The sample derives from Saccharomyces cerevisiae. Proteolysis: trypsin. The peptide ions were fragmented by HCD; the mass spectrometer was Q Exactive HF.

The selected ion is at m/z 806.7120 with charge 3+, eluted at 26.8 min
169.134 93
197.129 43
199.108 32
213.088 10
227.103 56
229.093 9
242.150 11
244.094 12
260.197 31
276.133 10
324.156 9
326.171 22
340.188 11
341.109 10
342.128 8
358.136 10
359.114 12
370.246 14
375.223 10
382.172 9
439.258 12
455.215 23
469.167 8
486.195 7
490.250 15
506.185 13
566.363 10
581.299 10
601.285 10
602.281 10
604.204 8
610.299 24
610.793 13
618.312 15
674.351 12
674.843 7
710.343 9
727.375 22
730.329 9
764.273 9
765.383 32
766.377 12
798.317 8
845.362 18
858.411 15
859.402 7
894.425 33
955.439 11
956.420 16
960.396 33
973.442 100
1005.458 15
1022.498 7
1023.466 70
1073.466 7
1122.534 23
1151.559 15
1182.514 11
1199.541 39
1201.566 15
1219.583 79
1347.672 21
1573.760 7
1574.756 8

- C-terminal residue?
  K (lysine).

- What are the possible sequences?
  1. KLQNNEMDPEPVEEFQDDIK (prob. 0.99)

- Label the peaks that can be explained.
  [(169.134, "PV-CO internal"), (197.129, "PV internal"), (199.108, "PE-CO internal"), (213.088, "DP internal"), (227.103, "PE internal"), (229.093, "NN internal"), (242.150, "LQ internal"), (244.094, "NE internal"), (260.197, "y2"), (276.133, "FQ internal"), (324.156, "PEP internal"), (326.171, "EPV internal"), (342.128, "DPE internal"), (358.136, "NNE internal"), (370.246, "b3"), (375.223, "y3"), (455.215, "EPVE internal"), (486.195, "QNNE internal"), (490.250, "y4"), (506.185, "FQDD internal"), (581.299, "b5-NH3"), (601.285, "y5-NH3"), (602.281, "PVEEF internal"), (610.299, "y10 2+"), (618.312, "y5"), (710.343, "b6-NH3"), (727.375, "b6"), (765.383, "y6"), (858.411, "b7"), (894.425, "y7"), (955.439, "b8-H2O"), (956.420, "b8-NH3"), (973.442, "b8"), (1005.458, "y8-H2O"), (1023.466, "y8"), (1122.534, "y9"), (1182.514, "b10-NH3"), (1199.541, "b10"), (1201.566, "y10-H2O"), (1219.583, "y10")]

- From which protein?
  General negative regulator of transcription subunit 5 (NOT5, Q12514), residues 170 to 189.